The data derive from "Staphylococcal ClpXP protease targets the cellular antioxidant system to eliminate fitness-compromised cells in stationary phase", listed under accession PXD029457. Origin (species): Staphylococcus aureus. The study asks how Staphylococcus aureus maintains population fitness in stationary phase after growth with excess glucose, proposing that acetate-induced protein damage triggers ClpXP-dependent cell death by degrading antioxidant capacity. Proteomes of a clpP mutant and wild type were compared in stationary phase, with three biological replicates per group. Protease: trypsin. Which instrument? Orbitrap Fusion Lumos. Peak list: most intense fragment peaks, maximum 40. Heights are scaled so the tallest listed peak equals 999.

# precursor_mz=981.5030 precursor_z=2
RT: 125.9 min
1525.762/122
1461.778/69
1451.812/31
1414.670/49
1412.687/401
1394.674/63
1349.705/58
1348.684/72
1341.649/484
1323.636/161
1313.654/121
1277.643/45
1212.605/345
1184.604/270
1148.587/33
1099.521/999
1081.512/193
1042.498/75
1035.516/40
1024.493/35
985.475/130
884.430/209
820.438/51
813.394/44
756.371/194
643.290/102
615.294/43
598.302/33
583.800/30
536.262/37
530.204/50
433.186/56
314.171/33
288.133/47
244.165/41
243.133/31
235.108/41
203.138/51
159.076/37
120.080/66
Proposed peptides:
#1 SM[Oxidation]TGHLLGATGGIEAIFSAL (confidence 98%)
Molecular formula: C86H140N22O28S
Calculated mass: 1960.9928 Da
Precursor error: -0.7 ppm
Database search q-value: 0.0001
Cleavage: one end was not made by the enzyme
Order taken from the database: S1-H5, F17-S18, A19-L20
Peak annotations: 120.080 is immonium F, 159.076 is internal TG, 203.138 is y2, 235.108 is internal FS, 243.133 is internal IE, 314.171 is internal IEA, 530.204 is b5, 615.294 is a6, 643.290 is b6, 756.371 is b7, 813.394 is b8, 884.430 is b9, 985.475 is b10, 1024.493 is b11-H2O, 1035.516 is b12-CH4SO, 1042.498 is b11, 1081.512 is b12-H2O, 1099.521 is b12, 1184.604 is a13, 1212.605 is b13, 1277.643 is b14-CH4SO, 1313.654 is a14, 1323.636 is b14-H2O, 1341.649 is b14, 1348.684 is b15-CH4SO, 1394.674 is b15-H2O, 1412.687 is b15, 1461.778 is b16-CH4SO, 1525.762 is b16